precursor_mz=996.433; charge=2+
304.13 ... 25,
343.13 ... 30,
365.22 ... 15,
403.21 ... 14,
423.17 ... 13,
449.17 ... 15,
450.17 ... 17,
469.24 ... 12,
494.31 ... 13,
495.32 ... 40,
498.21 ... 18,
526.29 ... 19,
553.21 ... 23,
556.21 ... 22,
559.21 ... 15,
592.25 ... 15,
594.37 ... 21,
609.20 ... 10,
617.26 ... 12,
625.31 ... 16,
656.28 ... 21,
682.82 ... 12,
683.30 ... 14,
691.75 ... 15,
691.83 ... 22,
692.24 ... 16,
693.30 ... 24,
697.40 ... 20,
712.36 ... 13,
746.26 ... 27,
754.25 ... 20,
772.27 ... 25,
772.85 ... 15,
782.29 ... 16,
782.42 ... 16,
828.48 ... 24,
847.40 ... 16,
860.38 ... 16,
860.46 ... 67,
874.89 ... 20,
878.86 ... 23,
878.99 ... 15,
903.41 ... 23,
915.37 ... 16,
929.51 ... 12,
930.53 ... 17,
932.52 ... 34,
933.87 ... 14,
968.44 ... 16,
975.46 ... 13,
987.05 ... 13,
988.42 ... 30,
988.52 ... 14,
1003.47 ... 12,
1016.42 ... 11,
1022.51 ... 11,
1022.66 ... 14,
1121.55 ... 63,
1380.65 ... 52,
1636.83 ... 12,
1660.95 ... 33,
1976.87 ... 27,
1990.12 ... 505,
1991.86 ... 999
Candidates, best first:
  GEDFYC[Carbamidomethyl]VTC[Carbamidomethyl]HETKFAK: very likely
Modified residues: carbamidomethylation on C6 and carbamidomethylation on C9
Elemental formula: C87H126N22O28S2
Monoisotopic mass: 1990.8553 Da
Taxon: Homo sapiens
Neutral mass: 1990.851 Da
Identified fragments: y3 = 365.22, b4 = 449.17, y5 = 594.37, b6-H2O = 754.25, b6 = 772.27, y7 = 860.46, b14-H2O++ = 878.86, y14++ = 903.41, y8-NH3 = 1003.47, y9 = 1121.55, y11 = 1380.65, parent = 1991.86

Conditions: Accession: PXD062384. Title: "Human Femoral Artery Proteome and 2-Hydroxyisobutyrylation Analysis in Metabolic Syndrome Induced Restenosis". Sample: Homo sapiens. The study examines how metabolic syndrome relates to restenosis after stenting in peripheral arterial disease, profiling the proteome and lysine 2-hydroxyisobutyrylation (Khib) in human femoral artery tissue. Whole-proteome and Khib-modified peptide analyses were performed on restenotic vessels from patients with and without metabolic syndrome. Digest: trypsin. What were the spectra measured on? timsTOF Pro. The peak lists were processed by MaxQuant, which moves fragments of known charge to their 1+ m/z.